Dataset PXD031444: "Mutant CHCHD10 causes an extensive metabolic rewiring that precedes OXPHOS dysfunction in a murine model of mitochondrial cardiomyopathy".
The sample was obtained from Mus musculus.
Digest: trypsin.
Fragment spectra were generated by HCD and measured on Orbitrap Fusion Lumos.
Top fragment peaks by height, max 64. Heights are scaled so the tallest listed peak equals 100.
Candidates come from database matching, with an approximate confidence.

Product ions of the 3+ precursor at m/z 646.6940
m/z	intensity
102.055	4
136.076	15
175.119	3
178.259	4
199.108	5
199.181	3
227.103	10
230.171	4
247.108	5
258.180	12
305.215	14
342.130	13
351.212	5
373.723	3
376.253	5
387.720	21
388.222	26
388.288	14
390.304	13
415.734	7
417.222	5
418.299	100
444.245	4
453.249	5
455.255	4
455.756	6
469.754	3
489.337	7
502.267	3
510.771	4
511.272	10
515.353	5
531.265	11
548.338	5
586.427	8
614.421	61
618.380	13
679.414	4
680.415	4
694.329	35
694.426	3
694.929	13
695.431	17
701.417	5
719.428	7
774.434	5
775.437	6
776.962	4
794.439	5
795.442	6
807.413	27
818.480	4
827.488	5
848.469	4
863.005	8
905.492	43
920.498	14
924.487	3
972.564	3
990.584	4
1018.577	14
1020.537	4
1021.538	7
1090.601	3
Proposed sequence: (tmtpro)-ALETEGLLLYNGNAR (99%)
Molecular formula: C79[13C]7H141N21[15N]2O27; Error: +3.0 ppm; Bonds covered: 12 of 14; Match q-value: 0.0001; Neutral mass: 1937.060 Da; Order not shown by the fragments: G12-A14
Fragment ions: 905.49 = b6; 694.33 = y6; 807.41 = y7; 136.08 = immonium Y; 1018.58 = b7; 305.22 = tag ion; 920.50 = y8; 618.38 = b3; 531.27 = y5; 489.34 = b2; 719.43 = b4; 376.25 = b1; 701.42 = b4-H2O; 417.22 = y4; 102.06 = immonium E; 848.47 = b5; 990.58 = a7; 1090.60 = y10; 175.12 = y1